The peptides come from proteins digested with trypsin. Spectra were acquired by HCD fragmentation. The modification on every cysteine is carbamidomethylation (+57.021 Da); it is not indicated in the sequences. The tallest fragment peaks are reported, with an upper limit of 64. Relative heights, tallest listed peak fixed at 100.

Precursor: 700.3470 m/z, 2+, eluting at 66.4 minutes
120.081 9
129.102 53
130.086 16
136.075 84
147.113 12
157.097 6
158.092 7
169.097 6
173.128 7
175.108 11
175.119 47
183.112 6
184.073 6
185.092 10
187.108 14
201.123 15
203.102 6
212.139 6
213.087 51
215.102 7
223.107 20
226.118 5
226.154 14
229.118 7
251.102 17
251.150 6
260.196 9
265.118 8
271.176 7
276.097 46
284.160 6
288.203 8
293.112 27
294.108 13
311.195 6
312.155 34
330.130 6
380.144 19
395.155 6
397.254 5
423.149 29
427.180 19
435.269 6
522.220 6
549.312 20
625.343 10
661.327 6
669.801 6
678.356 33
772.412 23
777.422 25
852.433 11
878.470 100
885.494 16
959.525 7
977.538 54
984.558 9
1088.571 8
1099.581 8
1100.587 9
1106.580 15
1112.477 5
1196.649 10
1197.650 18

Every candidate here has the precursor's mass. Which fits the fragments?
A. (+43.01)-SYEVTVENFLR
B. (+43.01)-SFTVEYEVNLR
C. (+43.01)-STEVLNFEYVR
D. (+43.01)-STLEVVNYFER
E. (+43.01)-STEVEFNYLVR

Choose A, (+43.01)-SYEVTVENFLR. Matching the b and y ions to the spectrum gives 13 for A, 3 for B, 1 for C, 1 for D and 1 for E.

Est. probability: 0.99
Identified fragments:
175.12: y1
288.20: y2
435.27: y3
549.31: y4
678.36: y5
777.42: y6
878.47: y7
977.54: y8
1106.58: y9
294.11: b2
423.15: b3
522.22: b4
1112.48: b9
158.09: y1-NH3
271.18: y2-NH3
661.33: y5-NH3
959.53: y8-H2O
1088.57: y9-H2O
276.10: b2-H2O
395.16: a3
173.13: int(VT-CO)
183.11: int(VT-H2O)
201.12: int(VT)
229.12: int(EV)
265.12: int(YE-CO)
293.11: int(YE)
120.08: immonium F
136.08: immonium Y